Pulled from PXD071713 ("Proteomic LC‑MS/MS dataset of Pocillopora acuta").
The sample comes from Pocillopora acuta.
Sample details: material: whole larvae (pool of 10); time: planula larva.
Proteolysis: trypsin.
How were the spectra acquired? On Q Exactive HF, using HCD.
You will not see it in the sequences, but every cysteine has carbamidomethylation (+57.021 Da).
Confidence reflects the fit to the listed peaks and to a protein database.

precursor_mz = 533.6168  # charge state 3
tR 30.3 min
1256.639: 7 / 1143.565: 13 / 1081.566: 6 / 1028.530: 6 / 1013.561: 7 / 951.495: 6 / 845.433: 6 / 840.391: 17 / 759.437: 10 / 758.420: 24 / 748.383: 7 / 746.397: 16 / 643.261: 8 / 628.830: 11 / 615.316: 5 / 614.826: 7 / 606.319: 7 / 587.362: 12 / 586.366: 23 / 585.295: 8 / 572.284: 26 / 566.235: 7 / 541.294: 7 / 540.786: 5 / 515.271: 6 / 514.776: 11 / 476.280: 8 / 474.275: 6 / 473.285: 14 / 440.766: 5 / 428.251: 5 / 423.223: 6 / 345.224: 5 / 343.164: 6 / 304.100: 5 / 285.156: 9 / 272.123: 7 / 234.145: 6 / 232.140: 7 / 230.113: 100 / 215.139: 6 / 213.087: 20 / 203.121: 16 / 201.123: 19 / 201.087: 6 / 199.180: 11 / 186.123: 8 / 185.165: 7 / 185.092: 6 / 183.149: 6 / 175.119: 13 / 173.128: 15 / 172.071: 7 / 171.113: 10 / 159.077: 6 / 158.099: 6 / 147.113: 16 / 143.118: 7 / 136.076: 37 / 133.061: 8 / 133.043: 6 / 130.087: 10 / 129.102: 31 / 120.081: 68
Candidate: RLEKGESIDDLIPN, 90%
PTMs: none
Error: -1.6 ppm
Matched intensity: 26%
Observed mass: 1597.829 Da
Peak assignments: 230.113 [y2], 572.284 [b10^2+], 213.087 [y2-NH3], 1143.565 [b10], 514.776 [b9^2+], 628.830 [b11^2+], 133.061 [y1], 1256.639 [b11], 1028.530 [b9], 428.251 [internal-LEKG]